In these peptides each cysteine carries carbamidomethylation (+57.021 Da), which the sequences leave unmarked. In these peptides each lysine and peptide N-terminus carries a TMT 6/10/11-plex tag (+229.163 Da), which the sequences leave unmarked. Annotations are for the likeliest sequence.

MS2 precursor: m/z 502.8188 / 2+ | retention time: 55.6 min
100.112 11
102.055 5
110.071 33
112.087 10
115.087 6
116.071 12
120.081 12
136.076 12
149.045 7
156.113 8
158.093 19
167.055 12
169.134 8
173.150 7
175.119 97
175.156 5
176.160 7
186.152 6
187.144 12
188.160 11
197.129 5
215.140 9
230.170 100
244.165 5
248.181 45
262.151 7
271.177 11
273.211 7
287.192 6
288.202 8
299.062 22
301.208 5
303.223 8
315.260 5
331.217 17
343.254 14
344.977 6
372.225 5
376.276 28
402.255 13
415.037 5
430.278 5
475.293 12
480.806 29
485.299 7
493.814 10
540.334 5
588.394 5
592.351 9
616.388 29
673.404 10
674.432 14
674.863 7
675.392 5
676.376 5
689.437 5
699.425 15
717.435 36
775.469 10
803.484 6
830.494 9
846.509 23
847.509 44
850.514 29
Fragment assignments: 175.119 y1 +R; 288.202 y2 +I; 331.217 b1 +T; 402.255 b2 +A; 616.388 b4 +TL; 717.435 b5 +T; 158.093 y1-NH3; 271.177 y2-NH3; 372.225 y3-NH3; 699.425 b5-H2O; 303.223 a1; 588.394 a4; 689.437 a5; 493.814 precursor-H2O++; 112.087 imm(R-NH3); 230.170 intact tag
Top hit: TATLTIR
Chance of being right: 0.95
Modified residues: only the fixed ones
Chemical formula: C41[13C]4H82N11[15N]O13
Theoretical neutral mass: 1003.6229 Da
Precursor error: +0.2 ppm
Bonds covered: 5 of 6
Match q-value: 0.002
Source protein: Ig-like domain-containing protein (A0ABI0P7L9)
Protein positions: 69-75
Observed mass: 1003.623 Da
Specificity: one end was not made by the enzyme
Residues the ladder does not order: T3-L4

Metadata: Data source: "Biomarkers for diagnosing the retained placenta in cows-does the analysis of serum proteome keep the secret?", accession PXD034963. Sample source (organism): Bos taurus. Digestion was done with trypsin. Mass spectrometer used: Q Exactive.